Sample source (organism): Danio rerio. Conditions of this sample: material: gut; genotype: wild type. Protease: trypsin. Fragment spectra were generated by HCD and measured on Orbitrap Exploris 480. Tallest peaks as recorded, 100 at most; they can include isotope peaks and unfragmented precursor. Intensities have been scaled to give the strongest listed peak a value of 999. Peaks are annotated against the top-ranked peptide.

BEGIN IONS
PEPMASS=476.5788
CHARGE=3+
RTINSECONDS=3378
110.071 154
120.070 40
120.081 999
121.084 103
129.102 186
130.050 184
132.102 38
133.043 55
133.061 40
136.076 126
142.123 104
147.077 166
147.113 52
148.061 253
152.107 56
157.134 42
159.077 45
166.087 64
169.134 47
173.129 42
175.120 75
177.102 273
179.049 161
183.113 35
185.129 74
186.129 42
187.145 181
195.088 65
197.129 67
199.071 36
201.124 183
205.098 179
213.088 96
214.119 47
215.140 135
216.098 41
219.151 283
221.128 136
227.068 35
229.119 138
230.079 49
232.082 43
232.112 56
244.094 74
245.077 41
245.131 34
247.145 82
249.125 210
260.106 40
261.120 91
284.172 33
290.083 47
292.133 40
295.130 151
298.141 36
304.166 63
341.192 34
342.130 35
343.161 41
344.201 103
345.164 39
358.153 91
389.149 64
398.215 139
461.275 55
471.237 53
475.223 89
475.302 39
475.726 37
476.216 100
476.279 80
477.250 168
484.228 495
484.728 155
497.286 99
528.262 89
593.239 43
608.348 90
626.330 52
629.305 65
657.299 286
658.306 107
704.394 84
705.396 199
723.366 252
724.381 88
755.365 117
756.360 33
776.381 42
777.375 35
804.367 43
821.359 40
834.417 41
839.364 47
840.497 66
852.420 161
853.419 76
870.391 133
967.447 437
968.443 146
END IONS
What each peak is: 147.113 is y1, 284.172 is y2, 341.192 is y3, 398.215 is y4, 497.286 is y5, 626.330 is y6, 755.365 is y7, 870.391 is y8, 967.447 is y9, 484.228 is y9^2+, 215.140 is b2, 461.275 is b4, 129.102 is y1-18, 197.129 is b2-18, 344.201 is b3-18, 187.145 is a2, 214.119 is int VGG, 342.130 is int PDE, 343.161 is int EVGG, 110.071 is imm H, 120.081 is imm F, 121.084 is imm F isotope, 484.728 is y9^2+ isotope, 968.443 is y9 isotope
What it could be:
#1 LTFVPDEEVGGHK (confidence 99%)
Modifications: none
Theoretical neutral mass: 1426.7092 Da
Error: +3.7 ppm
Matched intensity: 37%
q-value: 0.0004
Source protein: Aminoacylase-1 isoform X1 (acy1, A0AC58IDX9)
Residues: 160-172